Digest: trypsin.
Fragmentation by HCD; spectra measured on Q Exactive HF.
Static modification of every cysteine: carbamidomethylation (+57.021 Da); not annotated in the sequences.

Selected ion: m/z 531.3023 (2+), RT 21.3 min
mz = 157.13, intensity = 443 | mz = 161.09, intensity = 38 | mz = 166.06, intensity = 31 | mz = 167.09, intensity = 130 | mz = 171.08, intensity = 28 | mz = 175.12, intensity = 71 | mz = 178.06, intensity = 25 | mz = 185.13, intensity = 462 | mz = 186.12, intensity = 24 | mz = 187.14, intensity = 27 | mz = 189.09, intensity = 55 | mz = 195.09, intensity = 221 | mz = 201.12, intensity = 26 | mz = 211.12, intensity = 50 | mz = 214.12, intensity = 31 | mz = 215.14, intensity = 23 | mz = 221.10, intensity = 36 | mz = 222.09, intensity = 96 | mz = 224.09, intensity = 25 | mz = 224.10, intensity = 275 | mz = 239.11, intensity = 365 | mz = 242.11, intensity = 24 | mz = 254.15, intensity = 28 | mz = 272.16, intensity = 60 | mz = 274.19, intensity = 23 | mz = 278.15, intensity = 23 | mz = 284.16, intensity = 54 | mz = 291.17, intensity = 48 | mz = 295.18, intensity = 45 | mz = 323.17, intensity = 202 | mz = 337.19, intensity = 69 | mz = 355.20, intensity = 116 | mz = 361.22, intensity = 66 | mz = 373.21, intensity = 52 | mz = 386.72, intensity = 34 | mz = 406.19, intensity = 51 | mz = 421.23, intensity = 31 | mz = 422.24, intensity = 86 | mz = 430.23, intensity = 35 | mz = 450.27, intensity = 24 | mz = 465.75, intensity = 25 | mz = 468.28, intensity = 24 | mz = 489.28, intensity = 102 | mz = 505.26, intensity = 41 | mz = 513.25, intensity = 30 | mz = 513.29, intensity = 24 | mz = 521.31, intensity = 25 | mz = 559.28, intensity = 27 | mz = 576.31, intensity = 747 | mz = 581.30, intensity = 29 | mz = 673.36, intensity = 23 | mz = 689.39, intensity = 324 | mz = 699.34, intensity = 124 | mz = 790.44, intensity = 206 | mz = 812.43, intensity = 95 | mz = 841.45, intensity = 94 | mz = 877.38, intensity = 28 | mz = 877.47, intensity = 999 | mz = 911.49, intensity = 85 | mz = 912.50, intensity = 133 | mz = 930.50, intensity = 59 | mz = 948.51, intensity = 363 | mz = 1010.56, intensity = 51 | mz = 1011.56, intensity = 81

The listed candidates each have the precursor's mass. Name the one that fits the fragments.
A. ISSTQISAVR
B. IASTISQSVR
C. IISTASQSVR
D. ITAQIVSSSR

B
The b and y ions that match come to 4 for A, 12 for B, 6 for C and 3 for D.

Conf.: confident
Annotated peaks: 877.47 is y8, 576.31 is y5, 185.13 is b2, 157.13 is a2, 948.51 is y9, 689.39 is y6, 790.44 is y7, 355.20 is b4-H2O, 489.28 is y4, 175.12 is y1, 361.22 is y3, 272.16 is b3, 930.50 is y9-H2O, 189.09 is int. ST, 373.21 is b4, 161.09 is int. ST-CO, 430.23 is y8-H2O++, 386.72 is y7-H2O++, 171.08 is int. ST-H2O, 254.15 is b3-H2O, 187.14 is int. TI-CO, 559.28 is y5-NH3, 201.12 is int. IS, 465.75 is y9-H2O++, 468.28 is b5-H2O, 215.14 is int. TI, 274.19 is y2